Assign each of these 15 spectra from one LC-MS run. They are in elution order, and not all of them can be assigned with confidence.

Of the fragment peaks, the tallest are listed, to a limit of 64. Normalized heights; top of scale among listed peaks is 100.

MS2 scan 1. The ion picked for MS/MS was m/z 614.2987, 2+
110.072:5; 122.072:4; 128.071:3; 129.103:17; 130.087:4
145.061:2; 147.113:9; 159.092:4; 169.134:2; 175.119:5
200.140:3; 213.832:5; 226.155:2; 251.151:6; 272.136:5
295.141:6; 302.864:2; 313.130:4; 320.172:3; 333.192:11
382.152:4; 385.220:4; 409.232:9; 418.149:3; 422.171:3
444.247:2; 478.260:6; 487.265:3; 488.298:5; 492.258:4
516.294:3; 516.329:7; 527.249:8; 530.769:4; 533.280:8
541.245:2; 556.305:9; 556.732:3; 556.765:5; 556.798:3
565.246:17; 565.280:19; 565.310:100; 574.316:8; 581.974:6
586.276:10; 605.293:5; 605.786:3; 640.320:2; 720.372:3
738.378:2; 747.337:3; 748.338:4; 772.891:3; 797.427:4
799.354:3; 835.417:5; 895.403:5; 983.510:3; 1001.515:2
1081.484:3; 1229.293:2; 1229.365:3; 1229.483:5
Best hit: RDSKT[Phospho]NIWK
Match probability: 90%
Not ruled out: RDS[Phospho]KTNIWK, 5%
Mods: phosphorylation on T5
Organism: Homo sapiens
Explained peaks for the leading candidate: 147.113 y1 +K | 333.192 y2 +W | 272.136 b2 +RD | 487.265 b4 +SK | 895.403 b7 +T[Phospho]NI | 1081.484 b8 +W | 541.245 b8^2 | 129.103 y1-18 | 130.087 y1-17 | 797.427 b7-98 | 983.510 b8-98 | 492.258 b8-98^2 | 565.310 precursor-98^2 | 605.293 precursor-18^2 | 605.786 precursor-17^2 | 159.092 W immonium

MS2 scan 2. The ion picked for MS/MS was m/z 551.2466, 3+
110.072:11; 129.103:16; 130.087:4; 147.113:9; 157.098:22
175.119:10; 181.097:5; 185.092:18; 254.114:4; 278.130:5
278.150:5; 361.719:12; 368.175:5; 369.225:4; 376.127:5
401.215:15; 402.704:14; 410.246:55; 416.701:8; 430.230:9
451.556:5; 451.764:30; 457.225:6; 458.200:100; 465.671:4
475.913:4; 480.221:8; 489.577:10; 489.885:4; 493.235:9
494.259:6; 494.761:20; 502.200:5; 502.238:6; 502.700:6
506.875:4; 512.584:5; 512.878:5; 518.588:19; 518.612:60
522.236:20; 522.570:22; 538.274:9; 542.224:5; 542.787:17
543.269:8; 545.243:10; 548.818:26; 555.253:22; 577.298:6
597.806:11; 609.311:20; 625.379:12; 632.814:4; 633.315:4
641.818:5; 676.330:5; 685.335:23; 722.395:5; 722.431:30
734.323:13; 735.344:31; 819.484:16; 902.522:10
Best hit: SPSES[Phospho]PQHIAHPER
Match probability: 99%
Not ruled out: nothing close
Mods: phosphorylation on S5
Organism: Homo sapiens
Explained peaks: 175.119 y1 +R | 401.215 y3 +PE | 538.274 y4 +H | 609.311 y5 +A | 722.395 y6 +I | 430.230 y7^2 +H | 494.259 y8^2 +Q | 542.787 y9^2 +P | 734.323 y12^2 +SES[Phospho] | 489.885 y12^3 | 522.236 y13^3 +P | 185.092 b2 +SP | 465.671 b8^2 | 577.298 y10-98^2 | 641.818 y11-98^2 | 685.335 y12-98^2 | 254.114 b3-18 | 157.098 a2 | 518.588 precursor-98^3 | 545.243 precursor-18^3 | 110.072 H immonium | 522.570 y13^3+i

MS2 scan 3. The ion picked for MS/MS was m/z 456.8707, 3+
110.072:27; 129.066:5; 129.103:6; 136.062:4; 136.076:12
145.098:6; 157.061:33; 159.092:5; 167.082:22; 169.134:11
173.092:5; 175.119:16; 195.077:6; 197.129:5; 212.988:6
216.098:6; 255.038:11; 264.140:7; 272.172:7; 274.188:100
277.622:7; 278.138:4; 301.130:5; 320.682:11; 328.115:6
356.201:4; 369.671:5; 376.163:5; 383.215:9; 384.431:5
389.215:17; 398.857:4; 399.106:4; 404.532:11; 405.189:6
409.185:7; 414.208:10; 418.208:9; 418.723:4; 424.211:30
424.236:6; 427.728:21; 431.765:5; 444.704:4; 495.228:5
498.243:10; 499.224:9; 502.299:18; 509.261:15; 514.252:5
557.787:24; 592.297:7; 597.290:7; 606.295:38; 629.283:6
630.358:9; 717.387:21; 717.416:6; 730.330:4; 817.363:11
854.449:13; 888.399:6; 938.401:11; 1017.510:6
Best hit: SS[Phospho]PYHSQLDVR
Match probability: 85%
Not ruled out: S[Phospho]SPYHSQLDVR, 10%
Mods: phosphorylation on S2
Organism: Homo sapiens
Explained peaks for the leading candidate: 175.119 y1 +R | 274.188 y2 +V | 389.215 y3 +D | 502.299 y4 +L | 630.358 y5 +Q | 717.387 y6 +S | 854.449 y7 +H | 427.728 y7^2 | 1017.510 y8 +Y | 509.261 y8^2 | 557.787 y9^2 +P | 255.038 b2 +SS[Phospho] | 418.723 y7-18^2 | 592.297 y10-98^2 | 157.061 b2-98 | 277.622 b5-98^2 | 499.224 b9-98^2 | 424.211 precursor-98^3 | 216.098 internal SQ | 301.130 internal YH | 110.072 H immonium | 136.076 Y immonium

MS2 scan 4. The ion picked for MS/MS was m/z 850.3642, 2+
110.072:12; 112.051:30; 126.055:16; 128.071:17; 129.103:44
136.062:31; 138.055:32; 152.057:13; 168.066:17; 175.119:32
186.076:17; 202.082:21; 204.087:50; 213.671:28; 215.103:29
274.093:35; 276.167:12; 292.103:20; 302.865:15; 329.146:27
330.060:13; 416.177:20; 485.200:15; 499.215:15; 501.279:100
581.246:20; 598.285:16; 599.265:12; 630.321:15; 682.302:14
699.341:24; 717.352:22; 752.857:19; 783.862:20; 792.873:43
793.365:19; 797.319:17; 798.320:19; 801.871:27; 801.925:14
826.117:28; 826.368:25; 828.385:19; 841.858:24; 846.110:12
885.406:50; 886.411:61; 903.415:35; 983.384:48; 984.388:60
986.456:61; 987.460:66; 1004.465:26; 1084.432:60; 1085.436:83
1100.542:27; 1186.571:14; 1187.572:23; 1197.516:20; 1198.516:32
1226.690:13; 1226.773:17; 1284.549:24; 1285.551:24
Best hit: VDNSSLTGES[Phospho]EPQTR
Match probability: 99%
Not ruled out: nothing close
Mods: phosphorylation on S10
Explained peaks: 175.119 y1 +R | 276.167 y2 +T | 501.279 y4 +PQ | 630.321 y5 +E | 797.319 y6 +S[Phospho] | 983.384 y8 +GE | 1084.432 y9 +T | 1197.516 y10 +L | 599.265 y10^2 | 1284.549 y11 +S | 215.103 b2 +VD | 329.146 b3 +N | 416.177 b4 +S | 903.415 b9 | 828.385 y7-98 | 986.456 y9-98 | 1186.571 y11-98 | 485.200 b5-18 | 598.285 b6-18 | 1198.516 b12-98 | 841.858 precursor-17^2 | 202.082 internal NS | 987.460 y9-98+i | 1285.551 y11+i

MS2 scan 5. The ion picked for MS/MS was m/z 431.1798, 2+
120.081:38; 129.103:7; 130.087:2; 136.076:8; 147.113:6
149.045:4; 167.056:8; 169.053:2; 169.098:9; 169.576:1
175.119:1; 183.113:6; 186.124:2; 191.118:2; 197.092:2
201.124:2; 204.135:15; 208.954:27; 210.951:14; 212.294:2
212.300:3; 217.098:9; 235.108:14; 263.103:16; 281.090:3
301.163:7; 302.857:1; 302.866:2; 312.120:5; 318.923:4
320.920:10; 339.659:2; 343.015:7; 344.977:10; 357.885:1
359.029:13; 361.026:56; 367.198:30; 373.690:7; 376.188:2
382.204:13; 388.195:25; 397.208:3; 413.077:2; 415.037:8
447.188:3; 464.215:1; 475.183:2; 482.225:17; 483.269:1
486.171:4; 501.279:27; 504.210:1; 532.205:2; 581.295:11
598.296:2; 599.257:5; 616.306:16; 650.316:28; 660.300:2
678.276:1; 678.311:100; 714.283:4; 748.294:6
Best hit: FDLSGS[Phospho]R
Match probability: 75%
Not ruled out: FDLS[Phospho]GSR, 20%
Organism: Homo sapiens
Explained peaks for the leading candidate: 175.119 y1 +R | 486.171 y4 +SGS[Phospho] | 599.257 y5 +L | 714.283 y6 +D | 263.103 b2 +FD | 376.188 b3 +L | 301.163 y3-98 | 388.195 y4-98 | 501.279 y5-98 | 616.306 y6-98 | 235.108 a2 | 120.081 F immonium

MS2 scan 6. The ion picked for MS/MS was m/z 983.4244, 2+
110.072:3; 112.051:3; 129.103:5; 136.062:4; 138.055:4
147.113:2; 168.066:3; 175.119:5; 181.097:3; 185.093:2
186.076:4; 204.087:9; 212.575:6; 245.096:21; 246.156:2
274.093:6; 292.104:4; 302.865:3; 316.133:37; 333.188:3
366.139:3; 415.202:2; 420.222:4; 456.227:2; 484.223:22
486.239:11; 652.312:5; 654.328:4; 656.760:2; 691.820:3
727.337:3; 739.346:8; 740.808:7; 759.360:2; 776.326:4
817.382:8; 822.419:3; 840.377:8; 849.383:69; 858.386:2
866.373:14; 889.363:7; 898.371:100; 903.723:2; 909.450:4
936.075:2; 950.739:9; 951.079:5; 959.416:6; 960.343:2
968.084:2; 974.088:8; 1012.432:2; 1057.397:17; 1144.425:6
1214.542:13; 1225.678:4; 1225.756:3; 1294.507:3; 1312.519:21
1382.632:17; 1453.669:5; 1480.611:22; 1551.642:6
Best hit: AVPM[Oxidation]APAPASPGSS[Phospho]NDSSAR
Match probability: 60%
Not ruled out: AVPM[Oxidation]APAPASPGS[Phospho]SNDSSAR, 35%; AVPM[Oxidation]APAPASPGSSNDS[Phospho]SAR, 5%
Organism: Homo sapiens
Explained peaks for the leading candidate: 175.119 y1 +R | 246.156 y2 +A | 333.188 y3 +S | 420.222 y4 +S | 960.343 y9 | 1057.397 y10 +P | 1144.425 y11 +S | 1312.519 y13 +PA | 656.760 y13^2 | 1480.611 y15 +PA | 740.808 y15^2 | 1551.642 y16 +A | 776.326 y16^2 | 898.371 y18^2 +PM[Oxidation] | 415.202 b4 | 486.239 b5 +A | 654.328 b7 +PA | 822.419 b9 +PA | 909.450 b10 +S | 959.416 y10-98 | 1214.542 y13-98 | 1294.507 y13-18 | 1382.632 y15-98 | 691.820 y15-98^2 | 1453.669 y16-98 | 727.337 y16-98^2 | 849.383 y18-98^2 | 866.373 y18-64^2 | 889.363 y18-18^2 | 185.093 internal SP | 245.096 internal PM[Oxidation] | 316.133 internal PM[Oxidation]A | 484.223 internal PM[Oxidation]APA

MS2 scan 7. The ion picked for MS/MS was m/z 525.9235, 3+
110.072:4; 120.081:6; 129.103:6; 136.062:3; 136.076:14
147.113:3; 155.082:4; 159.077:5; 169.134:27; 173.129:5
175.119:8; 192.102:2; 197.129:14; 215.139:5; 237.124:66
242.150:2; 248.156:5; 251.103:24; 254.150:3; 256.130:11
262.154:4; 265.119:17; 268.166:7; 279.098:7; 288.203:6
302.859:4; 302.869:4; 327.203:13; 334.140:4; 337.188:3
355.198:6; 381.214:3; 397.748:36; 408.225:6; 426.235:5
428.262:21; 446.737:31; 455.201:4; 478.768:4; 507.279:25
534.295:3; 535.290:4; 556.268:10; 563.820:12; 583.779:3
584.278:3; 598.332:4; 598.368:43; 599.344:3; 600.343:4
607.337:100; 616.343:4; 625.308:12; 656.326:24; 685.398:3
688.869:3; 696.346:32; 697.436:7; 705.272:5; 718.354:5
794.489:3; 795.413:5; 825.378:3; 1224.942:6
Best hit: TYSLGSALRPS[Phospho]TSR
Match probability: 40%
Not ruled out: TYSLGS[Phospho]ALRPSTSR, 25%; TYSLGSALRPST[Phospho]SR, 20%; TYSLGSALRPSTS[Phospho]R, 5%
Organism: Homo sapiens
Explained peaks for the leading candidate: 175.119 y1 +R | 262.154 y2 +S | 556.268 y10^2 | 656.326 y12^2 +SL | 265.119 b2 +TY | 478.768 y9-98^2 | 507.279 y10-98^2 | 563.820 y11-98^2 | 607.337 y12-98^2 | 688.869 y13-98^2 | 334.140 b3-18 | 237.124 a2 | 428.262 internal SALR | 136.076 Y immonium

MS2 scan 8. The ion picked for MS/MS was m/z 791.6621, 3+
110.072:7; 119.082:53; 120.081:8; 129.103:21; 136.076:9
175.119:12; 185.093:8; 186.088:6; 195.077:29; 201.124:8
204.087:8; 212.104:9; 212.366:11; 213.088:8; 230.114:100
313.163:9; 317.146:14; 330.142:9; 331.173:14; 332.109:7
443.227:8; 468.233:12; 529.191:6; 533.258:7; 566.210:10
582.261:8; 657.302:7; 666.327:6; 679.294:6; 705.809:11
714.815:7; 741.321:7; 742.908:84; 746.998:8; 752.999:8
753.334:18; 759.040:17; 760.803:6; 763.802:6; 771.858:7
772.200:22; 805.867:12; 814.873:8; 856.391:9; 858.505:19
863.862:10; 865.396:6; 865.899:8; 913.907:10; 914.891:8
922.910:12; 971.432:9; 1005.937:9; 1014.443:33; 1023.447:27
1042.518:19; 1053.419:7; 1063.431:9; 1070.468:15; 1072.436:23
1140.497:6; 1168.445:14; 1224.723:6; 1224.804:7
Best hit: TQSNDTSLDSGVDMNELHSS[Phospho]R
Match probability: 55%
Not ruled out: TQSNDTSLDSGVDMNELHS[Phospho]SR, 40%
Organism: Homo sapiens
Explained peaks for the leading candidate: 175.119 y1 +R | 566.210 y4 +HSS[Phospho] | 679.294 y5 +L | 1053.419 y8 +MNE | 1168.445 y9 +D | 763.802 y13^2 | 863.862 y15^2 +SL | 1072.436 y19^2 | 230.114 b2 +TQ | 317.146 b3 +S | 331.173 y3-98 | 468.233 y4-98 | 1070.468 y9-98 | 657.302 y12-98^2 | 714.815 y13-98^2 | 814.873 y15-98^2 | 865.396 y16-98^2 | 922.910 y17-98^2 | 1023.447 y19-98^2 | 1063.431 y19-18^2 | 212.104 b2-18 | 213.088 b2-17 | 529.191 b5-17 | 330.142 internal QSN | 110.072 H immonium | 865.899 y16-98^2+i

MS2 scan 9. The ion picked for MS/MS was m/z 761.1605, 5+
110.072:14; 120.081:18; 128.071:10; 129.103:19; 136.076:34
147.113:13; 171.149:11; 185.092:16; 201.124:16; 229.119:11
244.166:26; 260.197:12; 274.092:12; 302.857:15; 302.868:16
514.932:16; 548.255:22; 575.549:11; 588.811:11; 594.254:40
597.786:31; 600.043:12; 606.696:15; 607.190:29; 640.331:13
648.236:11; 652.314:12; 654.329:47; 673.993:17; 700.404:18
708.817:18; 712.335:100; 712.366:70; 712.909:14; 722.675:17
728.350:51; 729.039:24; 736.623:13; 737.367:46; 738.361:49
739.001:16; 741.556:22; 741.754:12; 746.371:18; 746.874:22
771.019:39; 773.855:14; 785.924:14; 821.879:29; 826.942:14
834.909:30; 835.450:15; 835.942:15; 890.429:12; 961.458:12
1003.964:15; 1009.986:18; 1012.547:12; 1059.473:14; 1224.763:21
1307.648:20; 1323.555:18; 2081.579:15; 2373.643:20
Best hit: VKEVHDELEDLPSPPPPLS[Phospho]PPPTTS[Phospho]PHKQTEDK
Match probability: 35%
Not ruled out: VKEVHDELEDLPSPPPPLS[Phospho]PPPTTSPHKQT[Phospho]EDK, 10%; VKEVHDELEDLPSPPPPLS[Phospho]PPPTT[Phospho]SPHKQTEDK, 5%
Explained peaks for the leading candidate: 147.113 y1 +K | 821.879 y14^2 | 548.255 y14^3 | 771.019 y20^3 | 597.786 b10^2 | 1307.648 b11 +L | 654.329 b11^2 | 746.371 b13^2 +PS | 129.103 y1-18 | 961.458 y17-98^2 | 1009.986 y18-98^2 | 737.367 b13-18^2 | 834.909 b15-17^2 | 110.072 H immonium | 746.874 b13^2+i

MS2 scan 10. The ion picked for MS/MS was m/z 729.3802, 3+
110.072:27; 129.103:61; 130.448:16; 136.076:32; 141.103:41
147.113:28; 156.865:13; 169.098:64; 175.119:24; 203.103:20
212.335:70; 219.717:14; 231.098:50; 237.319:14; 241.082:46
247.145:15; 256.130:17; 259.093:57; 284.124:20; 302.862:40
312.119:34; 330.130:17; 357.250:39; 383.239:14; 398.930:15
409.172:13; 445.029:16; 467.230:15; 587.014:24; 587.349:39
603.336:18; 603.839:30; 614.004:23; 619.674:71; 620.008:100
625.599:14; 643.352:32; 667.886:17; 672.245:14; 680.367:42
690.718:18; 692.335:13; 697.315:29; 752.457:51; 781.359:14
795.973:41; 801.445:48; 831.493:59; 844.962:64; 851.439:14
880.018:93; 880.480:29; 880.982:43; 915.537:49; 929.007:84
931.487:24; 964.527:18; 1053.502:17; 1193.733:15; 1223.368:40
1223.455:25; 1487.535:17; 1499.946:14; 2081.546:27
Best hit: EEAPASPLRPLYPQIS[Phospho]PLK
Match probability: 90%
Not ruled out: nothing close
Mods: phosphorylation on S16
Organism: Homo sapiens
Explained peaks: 147.113 y1 +K | 357.250 y3 +PL | 801.445 y13^2 | 844.962 y14^2 +S | 880.480 y15^2 +A | 929.007 y16^2 +P | 619.674 y16^3 | 964.527 y17^2 +A | 643.352 y17^3 | 259.093 b2 +EE | 330.130 b3 +A | 129.103 y1-18 | 752.457 y13-98^2 | 795.973 y14-98^2 | 831.493 y15-98^2 | 880.018 y16-98^2 | 915.537 y17-98^2 | 241.082 b2-18 | 312.119 b3-18 | 409.172 b4-18 | 231.098 a2 | 141.103 internal AP-28 | 169.098 internal AP | 256.130 internal PAS | 136.076 Y immonium | 620.008 y16^3+i | 880.982 y15^2+i

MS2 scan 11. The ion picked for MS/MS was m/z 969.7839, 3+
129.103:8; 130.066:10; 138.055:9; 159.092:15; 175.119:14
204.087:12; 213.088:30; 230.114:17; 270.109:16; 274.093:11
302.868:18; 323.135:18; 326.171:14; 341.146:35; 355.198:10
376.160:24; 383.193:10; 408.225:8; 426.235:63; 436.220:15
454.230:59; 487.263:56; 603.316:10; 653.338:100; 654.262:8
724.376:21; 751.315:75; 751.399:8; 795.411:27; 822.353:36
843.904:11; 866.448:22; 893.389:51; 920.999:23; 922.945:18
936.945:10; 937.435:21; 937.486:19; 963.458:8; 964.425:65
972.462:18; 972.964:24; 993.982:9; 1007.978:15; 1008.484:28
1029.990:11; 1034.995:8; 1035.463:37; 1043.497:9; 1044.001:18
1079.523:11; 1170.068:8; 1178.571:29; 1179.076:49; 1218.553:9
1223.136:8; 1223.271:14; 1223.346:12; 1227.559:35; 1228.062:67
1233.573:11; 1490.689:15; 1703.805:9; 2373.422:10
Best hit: AGPDLPSLPSHALEDEGWAAAAPS[Phospho]PGSAR
Match probability: 90%
Not ruled out: nothing close
Mods: phosphorylation on S24
Organism: Homo sapiens
Explained peaks: 175.119 y1 +R | 487.263 y5 | 654.262 y6 +S[Phospho] | 751.315 y7 +P | 376.160 y7^2 | 822.353 y8 +A | 893.389 y9 +A | 964.425 y10 +A | 1035.463 y11 +A | 1227.559 y24^2 | 341.146 b4 | 454.230 b5 +L | 751.399 b8 +PSL | 843.904 b17^2 | 936.945 b18^2 +W | 972.462 b19^2 +A | 1007.978 b20^2 +A | 1043.497 b21^2 +A | 653.338 y7-98 | 724.376 y8-98 | 795.411 y9-98 | 866.448 y10-98 | 937.486 y11-98 | 1029.990 y21-98^2 | 1178.571 y24-98^2 | 1218.553 y24-18^2 | 323.135 b4-18 | 436.220 b5-18 | 963.458 b19-18^2 | 426.235 a5 | 213.088 internal PD | 270.109 internal GPD | 326.171 internal PDL | 383.193 internal GPDL | 159.092 W immonium | 972.964 b19^2+i | 1008.484 b20^2+i | 1044.001 b21^2+i | 1179.076 y24-98^2+i | 1228.062 y24^2+i

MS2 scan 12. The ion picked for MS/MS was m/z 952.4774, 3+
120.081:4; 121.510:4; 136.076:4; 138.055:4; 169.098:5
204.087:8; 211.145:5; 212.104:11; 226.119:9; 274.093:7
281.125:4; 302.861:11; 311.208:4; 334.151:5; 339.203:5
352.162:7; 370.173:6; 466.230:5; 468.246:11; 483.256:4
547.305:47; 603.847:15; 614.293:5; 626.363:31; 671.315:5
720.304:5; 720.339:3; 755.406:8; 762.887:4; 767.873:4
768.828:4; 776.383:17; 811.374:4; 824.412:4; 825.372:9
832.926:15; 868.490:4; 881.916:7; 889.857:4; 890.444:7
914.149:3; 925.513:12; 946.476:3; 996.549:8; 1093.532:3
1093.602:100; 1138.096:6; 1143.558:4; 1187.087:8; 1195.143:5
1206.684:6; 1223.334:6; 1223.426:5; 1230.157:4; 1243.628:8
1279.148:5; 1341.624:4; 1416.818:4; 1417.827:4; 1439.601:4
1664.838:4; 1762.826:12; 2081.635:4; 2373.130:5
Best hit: NPSALC[Carbamidomethyl]SGSRLS[Phospho]EPLLPAGLEPGSPLR
Match probability: 80%
Not ruled out: NPSALC[Carbamidomethyl]SGS[Phospho]RLSEPLLPAGLEPGSPLR, 10%; NPSALC[Carbamidomethyl]S[Phospho]GSRLSEPLLPAGLEPGSPLR, 5%
Organism: Homo sapiens
Explained peaks for the leading candidate: 626.363 y6 | 755.406 y7 +E | 868.490 y8 +L | 925.513 y9 +G | 996.549 y10 +A | 1093.602 y11 +P | 547.305 y11^2 | 1206.684 y12 +L | 603.847 y12^2 | 1416.818 y14 +PL | 1187.087 y22^2 | 1243.628 y23^2 +L | 1279.148 y24^2 +A | 212.104 b2 +NP | 370.173 b4 +SA | 483.256 b5 +L | 1143.558 b11 | 1439.601 b13 +S[Phospho]E | 720.304 b13^2 | 768.828 b14^2 +P | 825.372 b15^2 +L | 1762.826 b16 +L | 881.916 b16^2 | 1138.096 y22-98^2 | 1230.157 y24-98^2 | 281.125 b3-18 | 352.162 b4-18 | 466.230 b5-17 | 1341.624 b13-98 | 671.315 b13-98^2 | 776.383 b15-98^2 | 1664.838 b16-98 | 832.926 b16-98^2 | 946.476 precursor-18^3 | 169.098 internal PA | 211.145 internal PL | 226.119 internal PAG | 339.203 internal LPAG | 468.246 internal PAGLE | 1417.827 y14+i

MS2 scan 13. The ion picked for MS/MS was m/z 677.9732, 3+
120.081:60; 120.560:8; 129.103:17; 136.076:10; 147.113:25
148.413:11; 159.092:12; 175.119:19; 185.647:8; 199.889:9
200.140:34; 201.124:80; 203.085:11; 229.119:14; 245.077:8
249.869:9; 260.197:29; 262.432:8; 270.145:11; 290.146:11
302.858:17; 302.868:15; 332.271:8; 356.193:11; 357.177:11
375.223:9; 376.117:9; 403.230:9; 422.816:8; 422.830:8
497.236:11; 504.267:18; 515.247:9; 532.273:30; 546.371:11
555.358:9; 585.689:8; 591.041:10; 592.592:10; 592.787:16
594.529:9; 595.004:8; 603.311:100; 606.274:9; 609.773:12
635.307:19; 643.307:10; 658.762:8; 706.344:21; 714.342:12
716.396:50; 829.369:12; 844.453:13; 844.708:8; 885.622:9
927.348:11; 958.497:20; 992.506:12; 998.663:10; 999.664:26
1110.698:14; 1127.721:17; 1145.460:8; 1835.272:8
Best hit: S[Phospho]SLSSAQADFNQLAELDR
Match probability: 50%
Not ruled out: SS[Phospho]LSSAQADFNQLAELDR, 25%; SSLS[Phospho]SAQADFNQLAELDR, 20%
Organism: Homo sapiens
Explained peaks for the leading candidate: 175.119 y1 +R | 290.146 y2 +D | 403.230 y3 +L | 532.273 y4 +E | 603.311 y5 +A | 716.396 y6 +L | 844.453 y7 +Q | 958.497 y8 +N | 927.348 b9 | 270.145 b3-98 | 357.177 b4-98 | 515.247 b6-98 | 643.307 b7-98 | 714.342 b8-98 | 829.369 b9-98 | 356.193 internal NQL | 120.081 F immonium

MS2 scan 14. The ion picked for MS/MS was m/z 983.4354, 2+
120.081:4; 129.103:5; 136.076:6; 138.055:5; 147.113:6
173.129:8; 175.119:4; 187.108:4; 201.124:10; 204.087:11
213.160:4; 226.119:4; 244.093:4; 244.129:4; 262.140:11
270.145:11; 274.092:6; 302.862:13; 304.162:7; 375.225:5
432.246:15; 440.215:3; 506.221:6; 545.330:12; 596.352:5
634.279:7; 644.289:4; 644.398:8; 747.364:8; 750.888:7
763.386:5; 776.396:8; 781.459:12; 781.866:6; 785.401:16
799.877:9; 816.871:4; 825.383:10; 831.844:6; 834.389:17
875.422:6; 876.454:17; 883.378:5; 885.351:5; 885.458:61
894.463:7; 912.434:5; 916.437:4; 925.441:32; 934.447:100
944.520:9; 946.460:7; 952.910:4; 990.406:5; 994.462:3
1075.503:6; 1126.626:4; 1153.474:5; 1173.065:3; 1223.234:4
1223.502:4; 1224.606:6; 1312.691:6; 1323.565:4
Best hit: SLS[Phospho]TSGES[Phospho]LYHVLGLDK
Match probability: 98%
Not ruled out: nothing close
Mods: phosphorylation on S3 and phosphorylation on S8
Organism: Homo sapiens
Explained peaks: 147.113 y1 +K | 262.140 y2 +D | 375.225 y3 +L | 432.246 y4 +G | 545.330 y5 +L | 644.398 y6 +V | 781.459 y7 +H | 944.520 y8 +Y | 1224.606 y10 +S[Phospho]L | 799.877 y14^2 | 883.378 y15^2 +S[Phospho] | 201.124 b2 +SL | 129.103 y1-18 | 244.129 y2-18 | 1126.626 y10-98 | 1312.691 y12-98 | 750.888 y14-98^2 | 834.389 y15-98^2 | 270.145 b3-98 | 644.289 b7-98 | 1323.565 b12-98 | 173.129 a2 | 934.447 precursor-98^2 | 213.160 internal VL | 136.076 Y immonium

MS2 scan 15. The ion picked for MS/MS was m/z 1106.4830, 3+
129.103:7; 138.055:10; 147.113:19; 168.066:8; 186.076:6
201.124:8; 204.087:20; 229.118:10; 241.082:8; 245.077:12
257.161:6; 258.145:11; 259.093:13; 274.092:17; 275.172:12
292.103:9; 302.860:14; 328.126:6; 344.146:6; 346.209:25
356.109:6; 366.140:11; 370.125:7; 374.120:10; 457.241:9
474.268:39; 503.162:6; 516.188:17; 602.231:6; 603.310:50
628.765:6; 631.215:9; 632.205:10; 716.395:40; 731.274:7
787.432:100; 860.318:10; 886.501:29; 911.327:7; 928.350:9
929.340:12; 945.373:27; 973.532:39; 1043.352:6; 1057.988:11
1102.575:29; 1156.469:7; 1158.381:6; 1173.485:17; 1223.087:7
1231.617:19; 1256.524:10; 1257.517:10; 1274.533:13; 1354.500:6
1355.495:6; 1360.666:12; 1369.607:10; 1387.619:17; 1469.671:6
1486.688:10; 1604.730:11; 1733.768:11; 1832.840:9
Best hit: GSNS[Phospho]GMDSNIDLTIVEDEEEESVALEQAQK
Match probability: 50%
Not ruled out: GS[Phospho]NSGMDSNIDLTIVEDEEEESVALEQAQK, 35%; GSNSGMDS[Phospho]NIDLTIVEDEEEESVALEQAQK, 10%
Organism: Homo sapiens
Explained peaks for the leading candidate: 147.113 y1 +K | 275.172 y2 +Q | 346.209 y3 +A | 474.268 y4 +Q | 603.310 y5 +E | 716.395 y6 +L | 787.432 y7 +A | 886.501 y8 +V | 973.532 y9 +S | 1102.575 y10 +E | 1231.617 y11 +E | 1360.666 y12 +E | 1604.730 y14 +DE | 1733.768 y15 +E | 1832.840 y16 +V | 1043.352 b10 | 1158.381 b11 +D | 129.103 y1-18 | 257.161 y2-18 | 258.145 y2-17 | 457.241 y4-17 | 328.126 b4-98 | 516.188 b6-98 | 631.215 b7-98 | 945.373 b10-98 | 1173.485 b12-98 | 1274.533 b13-98 | 1354.500 b13-18 | 1355.495 b13-17 | 1387.619 b14-98 | 1486.688 b15-98 | 201.124 internal ID-28 | 229.118 internal ID | 241.082 internal EE-18 | 245.077 internal ED | 259.093 internal EE | 344.146 internal VED | 356.109 internal EDE-18 | 374.120 internal EDE | 503.162 internal EDEE

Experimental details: Organism: Homo sapiens. Postmortem brain regions affected in the limbic stage of Alzheimer's disease (Braak III-IV) were compared with control brains by global proteomics, acetylation stoichiometry and phosphoproteomics. The regions are total hippocampus, CA1, entorhinal cortex and perirhinal cortex. Only 7 runs are deposited here, all from Alzheimer's disease tissue, mostly phosphoproteome runs. The sample: material: brain tissue, entorhinal cortex; clinical group: Alzheimer's disease (Braak stage III-IV); extract: Fe(III)-IMAC phosphopeptide enrichment. Enzyme: trypsin. Note that the data were acquired on Q Exactive HF with HCD fragmentation.